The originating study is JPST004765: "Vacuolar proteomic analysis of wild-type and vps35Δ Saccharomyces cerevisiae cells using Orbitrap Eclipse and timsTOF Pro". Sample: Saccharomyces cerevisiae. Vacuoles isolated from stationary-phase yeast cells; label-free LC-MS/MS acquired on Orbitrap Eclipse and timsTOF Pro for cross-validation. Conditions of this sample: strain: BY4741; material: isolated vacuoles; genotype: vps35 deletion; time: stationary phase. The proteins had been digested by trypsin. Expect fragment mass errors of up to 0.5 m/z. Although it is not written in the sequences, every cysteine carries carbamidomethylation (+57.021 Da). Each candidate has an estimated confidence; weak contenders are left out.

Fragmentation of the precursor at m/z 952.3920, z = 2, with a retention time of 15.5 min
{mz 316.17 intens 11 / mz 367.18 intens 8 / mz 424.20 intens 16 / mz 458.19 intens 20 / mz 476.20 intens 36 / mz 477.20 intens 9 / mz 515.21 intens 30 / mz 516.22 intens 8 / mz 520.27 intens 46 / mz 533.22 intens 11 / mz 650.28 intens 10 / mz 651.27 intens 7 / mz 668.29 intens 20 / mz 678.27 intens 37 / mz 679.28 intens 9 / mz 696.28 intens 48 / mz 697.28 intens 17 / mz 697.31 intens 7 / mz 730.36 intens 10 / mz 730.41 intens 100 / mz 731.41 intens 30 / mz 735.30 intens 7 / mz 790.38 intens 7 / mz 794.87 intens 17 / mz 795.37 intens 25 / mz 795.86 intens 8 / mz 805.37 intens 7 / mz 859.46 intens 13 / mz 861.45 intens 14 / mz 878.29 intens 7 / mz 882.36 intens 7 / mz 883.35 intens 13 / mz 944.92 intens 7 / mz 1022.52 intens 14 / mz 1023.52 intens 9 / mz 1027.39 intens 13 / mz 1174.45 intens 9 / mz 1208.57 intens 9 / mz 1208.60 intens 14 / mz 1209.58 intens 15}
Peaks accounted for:
- 730.41: y6
- 696.28: b5
- 520.27: y4
- 678.27: b5-H2O
- 476.20: b3
- 515.21: b4-H2O
- 731.41: y6 13C
- 458.19: b3-H2O
- 668.29: a5
- 697.28: b5 13C
- 794.87: y13^2+
- 1022.52: y8
- 1208.60: y10
- 1027.39: b8-H2O
- 859.46: y7
- 316.17: b2
- 533.22: b4
- 1174.45: b9
- 1023.52: y8 13C
- 477.20: b3 13C
- 679.28: b5-H2O 13C
- 516.22: b4-H2O 13C
- 882.36: b7
- 735.30: b6-H2O
Ranking: {"EWCGYGEYEPISEER": "99%"}
Modifications: only the fixed ones
Monoisotopic mass: 1902.7730 Da
Explained intensity: 76%
Observed mass: 1902.769 Da
Order not fixed by the main ion series: E1-W2, G6-E7, P10-I11, S12-R15